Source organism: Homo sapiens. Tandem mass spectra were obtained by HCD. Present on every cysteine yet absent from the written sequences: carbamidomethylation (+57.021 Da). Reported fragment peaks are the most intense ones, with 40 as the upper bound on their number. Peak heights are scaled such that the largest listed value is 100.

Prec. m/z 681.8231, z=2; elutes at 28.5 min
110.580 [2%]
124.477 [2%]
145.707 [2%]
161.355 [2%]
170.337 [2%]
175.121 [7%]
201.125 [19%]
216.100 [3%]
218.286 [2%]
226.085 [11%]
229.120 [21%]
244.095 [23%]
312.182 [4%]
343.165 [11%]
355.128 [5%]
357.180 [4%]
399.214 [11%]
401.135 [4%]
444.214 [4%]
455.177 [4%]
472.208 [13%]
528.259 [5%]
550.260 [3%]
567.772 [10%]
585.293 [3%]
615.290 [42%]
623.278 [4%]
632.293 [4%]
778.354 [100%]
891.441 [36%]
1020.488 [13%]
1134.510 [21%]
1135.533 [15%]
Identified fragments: [(175.121, "y1"), (312.182, "y2"), (399.214, "y3"), (528.259, "y4"), (615.290, "y5"), (778.354, "y6"), (891.441, "y7"), (1020.488, "y8"), (567.772, "y9^2"), (632.293, "y10^2"), (229.120, "b2"), (343.165, "b3"), (472.208, "b4"), (585.293, "b5"), (623.278, "y10-H2O^2"), (455.177, "b4-NH3"), (201.125, "a2"), (444.214, "a4"), (216.100, "EN-CO internal"), (226.085, "EN-H2O internal"), (244.095, "EN internal"), (357.180, "NEI internal")]
Putative peptide: VENEIYSESHR
Reliability: 99%
PTMs: none
Elemental formula: C57H87N17O22
Mass error: +7.7 ppm
Bond coverage: 10 of 10
Protein: RCC1-like G exchanging factor-like protein (RCC1L, Q96I51)
Residues: 211-221
Protein's organism: Homo sapiens
Precursor neutral mass: 1361.632 Da